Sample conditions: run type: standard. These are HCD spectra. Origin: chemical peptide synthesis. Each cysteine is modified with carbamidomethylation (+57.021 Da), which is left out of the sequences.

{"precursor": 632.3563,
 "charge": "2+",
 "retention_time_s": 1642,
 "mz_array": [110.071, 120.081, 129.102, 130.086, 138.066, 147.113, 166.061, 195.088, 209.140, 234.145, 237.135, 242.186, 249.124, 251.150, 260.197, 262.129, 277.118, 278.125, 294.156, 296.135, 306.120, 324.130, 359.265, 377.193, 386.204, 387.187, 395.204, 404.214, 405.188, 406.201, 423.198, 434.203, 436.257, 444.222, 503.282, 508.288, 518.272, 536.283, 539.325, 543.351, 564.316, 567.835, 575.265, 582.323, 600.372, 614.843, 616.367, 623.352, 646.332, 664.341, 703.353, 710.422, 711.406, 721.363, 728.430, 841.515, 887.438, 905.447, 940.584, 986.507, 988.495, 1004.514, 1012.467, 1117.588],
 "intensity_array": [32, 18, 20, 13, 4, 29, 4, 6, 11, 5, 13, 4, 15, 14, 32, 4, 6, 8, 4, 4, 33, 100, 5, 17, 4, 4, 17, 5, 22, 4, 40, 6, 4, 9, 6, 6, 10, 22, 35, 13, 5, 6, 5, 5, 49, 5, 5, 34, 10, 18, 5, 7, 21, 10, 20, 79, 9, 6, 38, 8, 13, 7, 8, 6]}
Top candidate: EGHVLQGPSVLK
Confidence in the match: secure
Also possible: none found
Mods: none
Molecular formula: C56H94N16O17
Mass error: -0.2 ppm
Intensity explained: 82%
Bond coverage: 10 of 11
Stretches of unproven order: P8-S9
Annotation: 324.130 (b3) | 841.515 (y8) | 600.372 (y6) | 423.198 (b4) | 940.584 (y9) | 539.325 (y10^2) | 623.352 (parent-H2O^2) | 306.120 (b3-H2O) | 260.197 (y2) | 110.071 (imm H) | 147.113 (y1) | 536.283 (b5) | 405.188 (b4-H2O) | 711.406 (y7-NH3) | 129.102 (y1-H2O) | 728.430 (y7) | 664.341 (b6) | 395.204 (a4) | 130.086 (y1-NH3) | 543.351 (y5) | 237.135 (int HV) | 209.140 (int HV-CO) | 518.272 (b5-H2O) | 721.363 (b7) | 646.332 (b6-H2O) | 887.438 (b9-H2O) | 444.222 (b9-H2O^2) | 986.507 (b10-H2O) | 710.422 (y7-H2O) | 1004.514 (b10) | 508.288 (a5) | 905.447 (b9) | 567.835 (y11^2) | 195.088 (int GH) | 703.353 (b7-H2O) | 359.265 (y3) | 294.156 (int GHV) | 242.186 (y2-H2O) | 296.135 (a3)